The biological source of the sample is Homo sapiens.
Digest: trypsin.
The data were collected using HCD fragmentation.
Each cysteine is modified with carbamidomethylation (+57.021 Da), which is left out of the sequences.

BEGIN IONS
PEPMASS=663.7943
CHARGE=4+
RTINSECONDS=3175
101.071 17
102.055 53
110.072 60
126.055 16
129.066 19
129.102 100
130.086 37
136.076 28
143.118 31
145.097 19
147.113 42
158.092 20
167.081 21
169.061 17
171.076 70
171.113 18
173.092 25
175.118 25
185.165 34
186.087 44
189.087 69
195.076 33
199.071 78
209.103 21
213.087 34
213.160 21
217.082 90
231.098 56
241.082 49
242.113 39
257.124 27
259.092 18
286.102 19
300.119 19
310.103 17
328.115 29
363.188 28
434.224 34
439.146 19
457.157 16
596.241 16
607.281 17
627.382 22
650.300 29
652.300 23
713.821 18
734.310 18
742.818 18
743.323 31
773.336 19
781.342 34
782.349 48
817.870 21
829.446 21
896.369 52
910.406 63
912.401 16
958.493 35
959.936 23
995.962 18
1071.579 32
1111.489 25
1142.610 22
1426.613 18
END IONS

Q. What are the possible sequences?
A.
#1 EESESTAVGQAHSDISKDMSEASEK	99%

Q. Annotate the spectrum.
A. 101.071 [immonium Q] | 102.055 [a1] | 110.072 [immonium H] | 129.102 [y1-H2O] | 130.086 [y1-NH3] | 143.118 [internal AV-CO] | 147.113 [y1] | 158.092 [internal GQ-CO] | 171.076 [internal ST-H2O] | 171.113 [internal AV] | 173.092 [y3-H2O²⁺] | 186.087 [internal GQ] | 189.087 [internal ST] | 199.071 [internal ES-H2O] | 209.103 [y4-NH3²⁺] | 217.082 [internal ES] | 231.098 [a2] | 241.082 [b2-H2O] | 257.124 [internal GQA] | 259.092 [b2] | 328.115 [b3-H2O] | 363.188 [y3] | 434.224 [y4] | 457.157 [b4-H2O] | 607.281 [y17³⁺] | 650.300 [y6] | 713.821 [y13²⁺] | 773.336 [y14-H2O²⁺] | 781.342 [y7] | 782.349 [y14²⁺] | 817.870 [y15²⁺] | 896.369 [y8] | 910.406 [y17²⁺] | 959.936 [y18²⁺] | 1111.489 [y10]

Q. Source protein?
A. A-kinase anchor protein 12 (AKAP12, Q02952), residues 1616 to 1640.